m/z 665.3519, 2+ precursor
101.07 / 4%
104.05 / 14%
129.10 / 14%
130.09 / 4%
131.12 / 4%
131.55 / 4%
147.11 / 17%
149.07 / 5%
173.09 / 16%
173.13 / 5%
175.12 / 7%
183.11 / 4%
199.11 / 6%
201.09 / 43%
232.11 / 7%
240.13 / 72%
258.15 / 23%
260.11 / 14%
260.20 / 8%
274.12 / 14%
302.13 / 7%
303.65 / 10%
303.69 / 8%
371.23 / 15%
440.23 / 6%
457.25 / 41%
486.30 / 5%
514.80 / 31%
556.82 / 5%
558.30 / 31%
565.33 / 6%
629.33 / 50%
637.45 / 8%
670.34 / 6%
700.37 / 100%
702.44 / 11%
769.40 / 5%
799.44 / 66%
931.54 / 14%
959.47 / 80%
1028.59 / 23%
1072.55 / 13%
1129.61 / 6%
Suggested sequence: GTVLC(cam)VAATPGGAR, 99%
PTMs: carbamidomethylation on C5 | Molecular formula: C55H96N18O18S | Theoretical neutral mass: 1328.6871 Da | Bond coverage: 8 of 13 | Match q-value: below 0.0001
Assignments: y1 +R 175.12 | y5 457.25 | y6 +T 558.30 | y7 +A 629.33 | y8 +A 700.37 | y9 +V 799.44 | y10 +C(cam) 959.47 | y11 +L 1072.55 | b3 +GTV 258.15 | b4 +L 371.23 | y5-NH3 440.23 | b3-H2O 240.13 | AT internal 173.09 | TP internal 199.11 | C(cam)V-CO internal 232.11 | C(cam)V internal 260.11 | LC(cam) internal 274.12

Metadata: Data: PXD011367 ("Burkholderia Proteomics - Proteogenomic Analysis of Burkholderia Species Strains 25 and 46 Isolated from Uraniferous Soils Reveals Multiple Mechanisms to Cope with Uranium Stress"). Source organism: Burkholderia sp. H5.7(2011). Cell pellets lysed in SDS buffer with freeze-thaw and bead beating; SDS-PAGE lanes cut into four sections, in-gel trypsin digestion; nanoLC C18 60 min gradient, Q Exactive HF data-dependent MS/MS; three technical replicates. Conditions of this sample: strain: SRS-46; genome: SAMN08567954; material: cells; treatment: untreated (no uranium); dose: 0 µM uranium; time: 1 day; medium: 4 M medium with 0.04% yeast extract. Digestion protease: trypsin.